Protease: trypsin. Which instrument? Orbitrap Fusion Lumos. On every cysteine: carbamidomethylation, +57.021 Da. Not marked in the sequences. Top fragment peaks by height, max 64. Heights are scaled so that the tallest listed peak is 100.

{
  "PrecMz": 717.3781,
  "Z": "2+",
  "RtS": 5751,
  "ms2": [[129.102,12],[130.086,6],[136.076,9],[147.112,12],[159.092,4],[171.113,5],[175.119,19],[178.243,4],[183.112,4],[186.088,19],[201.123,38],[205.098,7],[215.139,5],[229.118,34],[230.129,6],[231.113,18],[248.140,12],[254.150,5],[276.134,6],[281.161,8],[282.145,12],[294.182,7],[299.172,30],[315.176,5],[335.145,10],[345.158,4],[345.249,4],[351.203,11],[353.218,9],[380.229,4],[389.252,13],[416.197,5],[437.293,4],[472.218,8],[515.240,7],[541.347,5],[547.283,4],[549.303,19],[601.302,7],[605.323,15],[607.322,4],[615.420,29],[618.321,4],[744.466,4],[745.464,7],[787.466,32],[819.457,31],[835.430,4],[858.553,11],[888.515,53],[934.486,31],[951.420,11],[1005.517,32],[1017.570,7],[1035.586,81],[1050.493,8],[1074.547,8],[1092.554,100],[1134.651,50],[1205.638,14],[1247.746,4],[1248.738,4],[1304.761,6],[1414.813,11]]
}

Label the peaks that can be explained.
{"y1": 175.119, "y3": 389.252, "y5": 605.323, "y7": 819.457, "y8": 934.486, "y9": 1005.517, "y10": 1092.554, "y11": 1205.638, "b2": 229.118, "y10-H2O": 1074.547, "a2": 201.123}

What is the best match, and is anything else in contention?
DLISADTITDLTR - near certain, 99%

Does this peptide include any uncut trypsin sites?
No missed sites.